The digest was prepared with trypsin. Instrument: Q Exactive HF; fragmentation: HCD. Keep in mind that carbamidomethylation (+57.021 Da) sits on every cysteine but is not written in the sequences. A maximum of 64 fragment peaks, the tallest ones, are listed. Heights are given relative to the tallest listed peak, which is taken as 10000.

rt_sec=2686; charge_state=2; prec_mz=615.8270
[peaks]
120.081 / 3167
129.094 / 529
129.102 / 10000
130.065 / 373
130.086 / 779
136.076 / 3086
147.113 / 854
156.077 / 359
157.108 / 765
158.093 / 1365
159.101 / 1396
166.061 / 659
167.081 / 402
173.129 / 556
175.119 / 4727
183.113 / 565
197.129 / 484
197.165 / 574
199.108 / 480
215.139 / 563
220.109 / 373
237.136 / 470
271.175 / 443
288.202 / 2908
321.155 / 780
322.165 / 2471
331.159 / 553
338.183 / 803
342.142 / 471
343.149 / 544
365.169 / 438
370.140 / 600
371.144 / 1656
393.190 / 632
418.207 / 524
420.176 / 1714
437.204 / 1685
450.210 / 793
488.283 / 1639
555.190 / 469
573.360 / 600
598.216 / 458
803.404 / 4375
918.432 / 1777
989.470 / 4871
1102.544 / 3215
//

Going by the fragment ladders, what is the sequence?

For precursor m/z 615.8270 and charge 2+: neutral mass 1229.639 Da.

y ladder as read from the C-terminus, with water plus a proton (19.018) as the base:
y1 175.119: +156.101 = R
y2 288.202: +113.083 = L/I
y4 488.283: +200.081 = a gap consistent with A + E
y6 803.404: +315.121 = a gap consistent with E + W
y7 918.432: +115.028 = D
y8 989.470: +71.038 = A
y9 1102.544: +113.074 = L/I
Delta (MH+ - last y): 128.10 = K

The steps fix KLAD{315.121}{200.081}LR, where a mass stands for residues that they leave open. Any L could be I.

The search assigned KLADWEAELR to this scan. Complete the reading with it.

The gap of 315.121 is WE, calculated 315.122.
The gap of 200.081 is AE, calculated 200.080.
Whole peptide: calculated 1229.640 Da, measured 1229.639.

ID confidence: 0.99
Marked peaks: y1-H2O at 157.108, y1-NH3 at 158.093, y1 at 175.119, y2-NH3 at 271.175, y2 at 288.202, y4 at 488.283, y6 at 803.404, y7 at 918.432, y8 at 989.470, y9 at 1102.544